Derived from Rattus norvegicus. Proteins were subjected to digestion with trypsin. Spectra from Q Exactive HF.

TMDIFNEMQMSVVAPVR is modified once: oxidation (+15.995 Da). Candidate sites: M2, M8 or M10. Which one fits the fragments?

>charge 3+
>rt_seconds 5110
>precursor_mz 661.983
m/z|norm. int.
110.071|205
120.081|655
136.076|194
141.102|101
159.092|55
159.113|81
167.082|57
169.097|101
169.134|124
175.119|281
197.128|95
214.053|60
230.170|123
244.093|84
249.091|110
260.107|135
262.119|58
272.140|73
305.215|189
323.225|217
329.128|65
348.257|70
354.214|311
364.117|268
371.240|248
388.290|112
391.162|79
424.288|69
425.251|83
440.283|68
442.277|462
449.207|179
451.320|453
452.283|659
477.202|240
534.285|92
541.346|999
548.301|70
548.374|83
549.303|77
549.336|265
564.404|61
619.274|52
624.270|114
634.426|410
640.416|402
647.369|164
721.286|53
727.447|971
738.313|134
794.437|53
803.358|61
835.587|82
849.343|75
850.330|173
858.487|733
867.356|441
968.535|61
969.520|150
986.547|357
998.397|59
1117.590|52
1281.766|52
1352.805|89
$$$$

Looking at b3 at 364.117, b4 at 477.202 and b7 at 867.356, the match is with M2, not with M8. Localization to M2 is in line with y8 at 858.487, b7 at 867.356 and y9 at 986.547; localization to M10 is not. The modification sits at M2, so the peptide is TM(ox)DIFNEMQMSVVAPVR.

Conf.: very high
Identified fragments: 541.346 is y5, 727.447 is y7, 858.487 is y8, 120.081 is imm. F, 442.277 is y4, 867.356 is b7, 640.416 is y6, 986.547 is y9, 354.214 is y3-NH3, 175.119 is y1, 364.117 is b3, 371.240 is y3, 477.202 is b4, 449.207 is a4, 850.330 is b7-NH3, 969.520 is y9-NH3, 260.107 is MQ internal, 738.313 is b6, 169.134 is PV-CO internal, 624.270 is b5, 249.091 is b2, 169.097 is AP internal, 141.102 is AP-CO internal, 197.128 is PV internal, 244.093 is NE internal, 425.251 is y4-NH3, 391.162 is FNE internal, 849.343 is b7-H2O, 968.535 is y9-H2O, 803.358 is b7-CH4SO, 998.397 is b8, 262.119 is FN internal, 721.286 is b6-NH3, 1117.590 is y10